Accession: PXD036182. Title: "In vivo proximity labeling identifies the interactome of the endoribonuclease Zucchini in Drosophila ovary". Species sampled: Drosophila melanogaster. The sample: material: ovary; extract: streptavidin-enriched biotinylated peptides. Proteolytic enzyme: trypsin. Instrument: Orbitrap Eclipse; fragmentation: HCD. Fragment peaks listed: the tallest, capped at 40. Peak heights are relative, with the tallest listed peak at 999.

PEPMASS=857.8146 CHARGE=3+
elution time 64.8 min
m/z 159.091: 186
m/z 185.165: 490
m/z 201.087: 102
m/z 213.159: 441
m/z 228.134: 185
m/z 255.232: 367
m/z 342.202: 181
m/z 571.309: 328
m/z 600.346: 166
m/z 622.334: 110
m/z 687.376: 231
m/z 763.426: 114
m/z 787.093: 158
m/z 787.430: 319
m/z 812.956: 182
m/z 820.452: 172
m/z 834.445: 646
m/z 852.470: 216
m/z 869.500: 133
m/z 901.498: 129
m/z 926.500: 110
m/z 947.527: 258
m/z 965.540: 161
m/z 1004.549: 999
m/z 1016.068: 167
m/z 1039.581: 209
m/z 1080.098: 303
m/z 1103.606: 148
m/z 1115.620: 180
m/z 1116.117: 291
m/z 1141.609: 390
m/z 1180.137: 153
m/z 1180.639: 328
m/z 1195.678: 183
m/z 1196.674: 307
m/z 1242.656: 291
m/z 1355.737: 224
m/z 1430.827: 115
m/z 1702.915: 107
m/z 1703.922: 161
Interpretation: LVEAGATKVYAILTHGIFSGPAISR
Est. probability: 99%
Runners-up: none found
Modifications: none; Molecular formula: C118H191N31O33; Theoretical neutral mass: 2570.4221 Da; Precursor mass error: -0.0 ppm; Share of listed intensity explained: 78%; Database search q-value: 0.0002
Annotated peaks:
1004.549  y(10)
834.445  y(8)
185.165  a(2)
213.159  b(2)
1141.609  y(11)
1180.639  y(23)++ M+1
571.309  y(11)++
787.430  y(23)+++ M+1
1080.098  y(21)++
1242.656  y(12)
1116.117  y(22)++ M+1
947.527  y(9)
687.376  y(7)
1355.737  y(13)
812.956  b(16)++
342.202  b(3)
1115.620  y(22)++
1016.068  y(19)++
600.346  y(6)
965.540  y(18)++
1703.922  y(16) M+1
787.093  y(23)+++
1180.137  y(23)++
1103.606  b(11)
869.500  b(9)
901.498  y(17)++
1430.827  b(14)
1702.915  y(16)
201.087  internal EA